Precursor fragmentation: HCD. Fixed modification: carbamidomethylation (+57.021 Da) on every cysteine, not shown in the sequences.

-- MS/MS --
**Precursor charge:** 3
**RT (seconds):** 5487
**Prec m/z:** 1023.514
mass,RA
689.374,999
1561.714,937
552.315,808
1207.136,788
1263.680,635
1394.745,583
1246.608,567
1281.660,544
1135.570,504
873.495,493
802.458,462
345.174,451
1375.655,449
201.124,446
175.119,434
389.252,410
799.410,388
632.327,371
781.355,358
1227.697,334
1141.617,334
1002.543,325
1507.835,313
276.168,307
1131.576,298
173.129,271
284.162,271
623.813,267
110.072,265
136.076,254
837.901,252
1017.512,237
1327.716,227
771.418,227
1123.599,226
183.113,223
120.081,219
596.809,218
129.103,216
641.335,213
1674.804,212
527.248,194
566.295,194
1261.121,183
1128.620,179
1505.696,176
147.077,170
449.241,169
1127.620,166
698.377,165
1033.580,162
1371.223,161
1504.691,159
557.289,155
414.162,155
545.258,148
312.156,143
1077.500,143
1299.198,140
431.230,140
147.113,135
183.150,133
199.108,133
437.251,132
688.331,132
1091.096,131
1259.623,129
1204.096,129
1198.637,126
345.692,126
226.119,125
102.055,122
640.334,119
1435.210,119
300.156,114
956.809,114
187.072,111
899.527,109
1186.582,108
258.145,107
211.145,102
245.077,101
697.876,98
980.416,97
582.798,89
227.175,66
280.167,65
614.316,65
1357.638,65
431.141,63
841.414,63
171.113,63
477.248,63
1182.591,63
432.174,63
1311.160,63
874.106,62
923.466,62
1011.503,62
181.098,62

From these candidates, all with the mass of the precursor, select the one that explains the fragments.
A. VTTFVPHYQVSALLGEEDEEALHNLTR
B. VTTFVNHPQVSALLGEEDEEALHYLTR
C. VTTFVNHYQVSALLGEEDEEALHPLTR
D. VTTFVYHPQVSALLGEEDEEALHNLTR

VTTFVNHPQVSALLGEEDEEALHYLTR, labeled B. Matched b and y ions per candidate: 7 for A, 32 for B, 9 for C and 7 for D.

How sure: 99%
Explained peaks: 175.119 = y1, 276.168 = y2, 389.252 = y3, 552.315 = y4, 689.374 = y5, 802.458 = y6, 873.495 = y7, 437.251 = y7++, 1002.543 = y8, 1131.576 = y9, 566.295 = y9++, 1246.608 = y10, 623.813 = y10++, 1375.655 = y11, 688.331 = y11++, 1504.691 = y12, 1561.714 = y13, 781.355 = y13++, 1674.804 = y14, 837.901 = y14++, 1135.570 = y20++, 1204.096 = y21++, 1261.121 = y22++, 956.809 = y25+++, 201.124 = b2, 449.241 = b4, 799.410 = b7, 1123.599 = b10, 1281.660 = b12, 641.335 = b12++, 1394.745 = b13, 697.876 = b13++, 1507.835 = b14, 557.289 = y9-H2O++, 1357.638 = y11-H2O, 183.113 = b2-H2O, 284.162 = b3-H2O, 431.230 = b4-H2O, 596.809 = b11-H2O++, 632.327 = b12-H2O++, 173.129 = a2, 771.418 = a7, 1017.512 = parent-H2O+++, 171.113 = int. LG, 187.072 = int. GE, 226.119 = int. PQ, 227.175 = int. LL, 245.077 = int. ED, 258.145 = int. VSA, 300.156 = int. LGE, 431.141 = int. GEED, 102.055 = imm E, 110.072 = imm H, 120.081 = imm F, 136.076 = imm Y, 698.377 = b13++ M+1, 1505.696 = y12 M+1